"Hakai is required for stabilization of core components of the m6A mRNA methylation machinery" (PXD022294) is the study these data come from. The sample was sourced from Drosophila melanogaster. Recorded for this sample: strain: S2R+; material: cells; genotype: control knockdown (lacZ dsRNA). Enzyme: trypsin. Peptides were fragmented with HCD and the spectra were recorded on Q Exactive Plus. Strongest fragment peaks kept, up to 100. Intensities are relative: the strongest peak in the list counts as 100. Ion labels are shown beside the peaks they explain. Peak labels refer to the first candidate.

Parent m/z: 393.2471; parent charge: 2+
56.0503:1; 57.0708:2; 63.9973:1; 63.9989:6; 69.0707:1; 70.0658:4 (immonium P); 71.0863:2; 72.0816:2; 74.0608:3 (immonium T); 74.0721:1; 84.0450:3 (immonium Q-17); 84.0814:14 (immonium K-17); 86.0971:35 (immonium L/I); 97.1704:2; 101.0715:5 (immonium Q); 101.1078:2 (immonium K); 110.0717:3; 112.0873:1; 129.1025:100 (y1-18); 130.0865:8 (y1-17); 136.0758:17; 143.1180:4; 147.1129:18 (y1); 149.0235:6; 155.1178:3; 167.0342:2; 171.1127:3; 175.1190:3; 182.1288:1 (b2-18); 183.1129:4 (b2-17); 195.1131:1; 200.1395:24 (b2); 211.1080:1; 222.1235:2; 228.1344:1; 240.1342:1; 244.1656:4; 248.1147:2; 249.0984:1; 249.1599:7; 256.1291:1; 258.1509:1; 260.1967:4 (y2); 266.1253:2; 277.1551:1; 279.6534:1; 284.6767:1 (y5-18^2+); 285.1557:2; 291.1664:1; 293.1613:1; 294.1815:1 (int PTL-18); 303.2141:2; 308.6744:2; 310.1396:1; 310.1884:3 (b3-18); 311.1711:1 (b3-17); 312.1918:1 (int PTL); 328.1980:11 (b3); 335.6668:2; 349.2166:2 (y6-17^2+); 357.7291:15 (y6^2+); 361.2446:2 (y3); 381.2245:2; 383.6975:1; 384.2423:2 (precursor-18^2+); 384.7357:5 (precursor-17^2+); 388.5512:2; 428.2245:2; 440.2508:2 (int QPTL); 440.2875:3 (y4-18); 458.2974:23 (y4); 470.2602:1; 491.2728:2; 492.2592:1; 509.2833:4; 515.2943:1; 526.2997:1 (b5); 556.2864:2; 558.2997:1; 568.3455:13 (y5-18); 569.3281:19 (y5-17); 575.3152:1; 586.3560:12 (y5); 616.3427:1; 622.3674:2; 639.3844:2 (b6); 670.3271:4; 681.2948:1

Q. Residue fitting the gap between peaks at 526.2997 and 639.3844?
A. Here the gap is 113.0847, a match for leucine or isoleucine (L/I) with its residue mass of 113.0841.

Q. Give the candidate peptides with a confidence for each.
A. AKQPTLK
Confidence: very strong

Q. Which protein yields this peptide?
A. Adipocyte plasma membrane-associated protein Hemomucin (Hmu, Q9VB46), residues 411 to 417.